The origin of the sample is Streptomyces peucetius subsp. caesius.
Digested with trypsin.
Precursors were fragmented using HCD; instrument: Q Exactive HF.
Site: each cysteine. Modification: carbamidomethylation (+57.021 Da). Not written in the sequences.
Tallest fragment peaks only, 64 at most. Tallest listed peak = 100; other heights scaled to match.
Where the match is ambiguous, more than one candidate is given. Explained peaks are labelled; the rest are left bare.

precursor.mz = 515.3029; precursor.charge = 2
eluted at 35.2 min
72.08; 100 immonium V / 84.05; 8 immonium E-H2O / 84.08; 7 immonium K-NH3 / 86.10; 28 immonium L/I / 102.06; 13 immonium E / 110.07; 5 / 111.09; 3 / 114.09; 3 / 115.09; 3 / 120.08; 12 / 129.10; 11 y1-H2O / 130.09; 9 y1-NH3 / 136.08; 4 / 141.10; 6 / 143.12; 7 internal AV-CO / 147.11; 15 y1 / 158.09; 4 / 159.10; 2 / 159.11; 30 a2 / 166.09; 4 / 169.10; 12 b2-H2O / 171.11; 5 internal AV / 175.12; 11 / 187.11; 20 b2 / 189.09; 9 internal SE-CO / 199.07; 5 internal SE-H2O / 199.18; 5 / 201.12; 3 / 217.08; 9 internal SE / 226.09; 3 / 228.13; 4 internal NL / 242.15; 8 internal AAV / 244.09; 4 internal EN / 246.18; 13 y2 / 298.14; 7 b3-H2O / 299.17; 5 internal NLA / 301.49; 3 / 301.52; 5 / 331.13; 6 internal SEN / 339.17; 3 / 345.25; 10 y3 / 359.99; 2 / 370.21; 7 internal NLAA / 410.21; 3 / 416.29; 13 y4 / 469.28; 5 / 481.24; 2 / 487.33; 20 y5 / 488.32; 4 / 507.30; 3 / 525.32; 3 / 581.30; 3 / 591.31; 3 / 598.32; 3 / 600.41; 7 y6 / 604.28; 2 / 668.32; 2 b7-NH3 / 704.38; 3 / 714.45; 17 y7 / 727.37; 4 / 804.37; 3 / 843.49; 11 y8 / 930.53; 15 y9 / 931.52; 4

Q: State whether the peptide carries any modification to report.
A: No, none to report.

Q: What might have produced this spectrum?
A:
- VSENLAAVVK | very high, 99%